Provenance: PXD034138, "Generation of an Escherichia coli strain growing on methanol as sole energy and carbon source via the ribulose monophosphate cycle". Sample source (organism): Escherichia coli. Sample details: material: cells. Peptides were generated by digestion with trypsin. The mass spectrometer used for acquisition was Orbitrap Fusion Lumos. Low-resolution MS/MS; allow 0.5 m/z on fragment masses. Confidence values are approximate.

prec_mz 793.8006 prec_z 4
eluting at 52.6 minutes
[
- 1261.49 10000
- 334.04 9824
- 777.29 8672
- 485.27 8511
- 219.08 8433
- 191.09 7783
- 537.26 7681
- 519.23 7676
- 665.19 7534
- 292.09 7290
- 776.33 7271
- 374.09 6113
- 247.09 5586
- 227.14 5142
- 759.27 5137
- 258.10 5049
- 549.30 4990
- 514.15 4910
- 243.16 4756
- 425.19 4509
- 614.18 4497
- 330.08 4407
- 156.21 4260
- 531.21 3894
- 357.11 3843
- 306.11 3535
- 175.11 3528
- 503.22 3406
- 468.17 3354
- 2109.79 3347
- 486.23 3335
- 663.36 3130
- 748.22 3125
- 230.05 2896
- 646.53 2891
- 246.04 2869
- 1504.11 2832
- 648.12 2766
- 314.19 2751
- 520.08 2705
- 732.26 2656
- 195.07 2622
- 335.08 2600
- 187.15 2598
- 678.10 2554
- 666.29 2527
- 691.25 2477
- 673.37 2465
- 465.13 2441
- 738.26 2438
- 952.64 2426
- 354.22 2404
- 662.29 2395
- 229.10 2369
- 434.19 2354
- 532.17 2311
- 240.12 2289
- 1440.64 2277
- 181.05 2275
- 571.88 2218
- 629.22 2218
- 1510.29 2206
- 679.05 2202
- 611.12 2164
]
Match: SMDMTQPEGEHSAHEGMEGM[+15.9949]DMSHAESAH
Est. probability: 0.30
Alternative assignments: SMDMTQPEGEHSAHEGMEGMDM[+15.9949]SHAESAH, probability 0.30; SMDMTQPEGEHSAHEGM[+15.9949]EGMDMSHAESAH, probability 0.25
Localization is not certain.
Protein: Cytochrome bo(3) ubiquinol oxidase subunit 2 (cyoA, P0ABJ1) | Location: 287-315 | Taxon: Escherichia coli | Neutral mass: 3171.173 Da
Fragment matches (first sequence):
y1 +H: 156.21
y2 +A: 227.14
y3 +S: 314.19
y5 +AE: 514.15
y7 +SH: 738.26
b2 +SM: 219.08
b3 +D: 334.04
b4 +M: 465.13
b18³⁺: 662.29
b23²⁺: 1261.49
a2: 191.09
a3: 306.11